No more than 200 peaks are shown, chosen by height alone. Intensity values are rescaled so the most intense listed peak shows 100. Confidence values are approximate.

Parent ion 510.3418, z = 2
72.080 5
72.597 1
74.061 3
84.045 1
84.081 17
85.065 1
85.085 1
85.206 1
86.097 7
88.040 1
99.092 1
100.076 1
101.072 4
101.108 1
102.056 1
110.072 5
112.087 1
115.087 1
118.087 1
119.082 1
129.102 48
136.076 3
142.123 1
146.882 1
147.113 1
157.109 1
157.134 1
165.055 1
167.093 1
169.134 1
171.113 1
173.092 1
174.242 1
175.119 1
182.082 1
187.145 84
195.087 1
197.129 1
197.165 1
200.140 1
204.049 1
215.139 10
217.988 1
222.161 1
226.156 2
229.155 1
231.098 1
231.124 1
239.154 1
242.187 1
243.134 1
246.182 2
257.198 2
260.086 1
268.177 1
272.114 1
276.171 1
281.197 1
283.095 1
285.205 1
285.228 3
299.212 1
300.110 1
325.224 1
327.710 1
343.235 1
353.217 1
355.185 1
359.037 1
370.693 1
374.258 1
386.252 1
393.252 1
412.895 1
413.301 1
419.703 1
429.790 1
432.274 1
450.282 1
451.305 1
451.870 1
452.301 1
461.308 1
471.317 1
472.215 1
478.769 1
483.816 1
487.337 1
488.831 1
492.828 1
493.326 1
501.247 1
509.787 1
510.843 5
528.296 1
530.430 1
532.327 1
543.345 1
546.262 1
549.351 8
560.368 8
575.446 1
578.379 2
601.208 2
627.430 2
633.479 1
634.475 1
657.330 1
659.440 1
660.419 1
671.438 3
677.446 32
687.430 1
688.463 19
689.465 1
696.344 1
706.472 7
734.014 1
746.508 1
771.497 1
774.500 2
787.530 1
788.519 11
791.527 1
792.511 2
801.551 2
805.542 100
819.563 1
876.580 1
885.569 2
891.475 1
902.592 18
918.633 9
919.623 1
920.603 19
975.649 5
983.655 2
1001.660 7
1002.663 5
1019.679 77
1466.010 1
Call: TIKKRFKV - 99%
PTMs: none
Chemical formula: C48H86N14O10
Bond coverage: 7 of 7
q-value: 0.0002
Species: Homo sapiens
Observed mass: 1018.669 Da
Assigned peaks: y6 805.542; a2 187.145; prec 1019.679; y5 677.446; b7 902.592; imm. K-NH3 84.081; y6-NH3 788.519; b2 215.139; y7 918.633; y4 549.351; internal KKRF 560.368; imm. L/I 86.097; imm. V 72.080; a1 74.061; internal KK 257.198; y2 246.182; b7-NH3 885.569; b6 774.500; b5 627.430; y5-NH3 660.419; internal KKR 413.301; internal KRF 432.274; a6 746.508; y3 393.252; internal IK 242.187; y1 118.087; imm. R-NH3 112.087; imm. K 101.108; internal FK 276.171; y4-NH3 532.327; b2-H2O 197.129; internal KR 285.205; y7-NH3^2 451.305; b3-H2O 325.224; y1-H2O 100.076; b3 343.235; y2-NH3 229.155; imm. K-NH3 13C 85.085

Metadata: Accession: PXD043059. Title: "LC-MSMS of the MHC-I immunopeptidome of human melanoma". Source organism: Homo sapiens. Conditions of this sample: extract: MHC class I immunoprecipitated peptides. Enzyme field: none; sample not digested. The measurements were made on orbitrap.